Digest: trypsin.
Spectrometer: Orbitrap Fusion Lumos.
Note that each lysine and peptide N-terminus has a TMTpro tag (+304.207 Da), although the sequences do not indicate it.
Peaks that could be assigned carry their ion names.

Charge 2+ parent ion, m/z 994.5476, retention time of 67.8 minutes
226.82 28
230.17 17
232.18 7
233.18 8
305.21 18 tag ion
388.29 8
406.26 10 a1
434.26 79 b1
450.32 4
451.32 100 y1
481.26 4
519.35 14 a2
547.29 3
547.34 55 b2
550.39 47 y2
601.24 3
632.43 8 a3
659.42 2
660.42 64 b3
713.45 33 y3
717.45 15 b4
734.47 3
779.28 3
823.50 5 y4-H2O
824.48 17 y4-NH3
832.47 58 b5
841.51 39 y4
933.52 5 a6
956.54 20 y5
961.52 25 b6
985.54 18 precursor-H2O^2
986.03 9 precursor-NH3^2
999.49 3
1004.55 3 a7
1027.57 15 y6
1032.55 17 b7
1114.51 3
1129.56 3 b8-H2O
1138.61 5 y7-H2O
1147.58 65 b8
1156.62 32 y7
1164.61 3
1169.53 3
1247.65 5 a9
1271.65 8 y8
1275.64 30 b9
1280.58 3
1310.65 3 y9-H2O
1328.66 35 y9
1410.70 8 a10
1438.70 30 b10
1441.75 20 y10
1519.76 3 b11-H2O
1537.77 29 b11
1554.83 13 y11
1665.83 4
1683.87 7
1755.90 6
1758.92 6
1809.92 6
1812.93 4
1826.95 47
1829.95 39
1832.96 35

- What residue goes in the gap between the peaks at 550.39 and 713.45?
  The gap equals 163.06 and corresponds to tyrosine (Y), which has a residue mass of 163.06.

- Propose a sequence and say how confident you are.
  EILGDEADQYVK
How sure: almost certain, 99%
Could also be: n/a

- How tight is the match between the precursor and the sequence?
  Compared with the calculated m/z (994.5452), the error amounts to +2.4 ppm.

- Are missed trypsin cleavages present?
  None.